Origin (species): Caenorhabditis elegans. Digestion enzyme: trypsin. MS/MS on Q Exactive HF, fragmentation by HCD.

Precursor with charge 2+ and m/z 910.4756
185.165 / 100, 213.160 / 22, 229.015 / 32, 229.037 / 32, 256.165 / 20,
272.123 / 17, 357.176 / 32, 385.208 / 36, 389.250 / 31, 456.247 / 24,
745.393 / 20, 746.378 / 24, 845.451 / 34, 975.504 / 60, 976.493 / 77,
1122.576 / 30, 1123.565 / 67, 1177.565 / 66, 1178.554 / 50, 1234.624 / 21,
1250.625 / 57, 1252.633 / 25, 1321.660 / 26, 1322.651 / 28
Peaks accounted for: 389.250 -> y3 +LTR, 746.378 -> y6 +QNN(deam), 845.451 -> y7 +V, 976.493 -> y8 +M, 1123.565 -> y9 +F, 1322.651 -> y11 +AQ, 213.160 -> b2 +IV, 385.208 -> b4 +GD, 975.504 -> b9, 185.165 -> a2, 272.123 -> internal-VGD, 357.176 -> internal-GDLA
Peptide: IVGDLAQFMVQNN(deam)LTR 0.75 or IVGDLAQFMVQN(deam)NLTR 0.15
Source protein: Pyruvate carboxylase 1 (pyc-1, O17732); Taxon: Caenorhabditis elegans; Precursor neutral mass: 1818.937 Da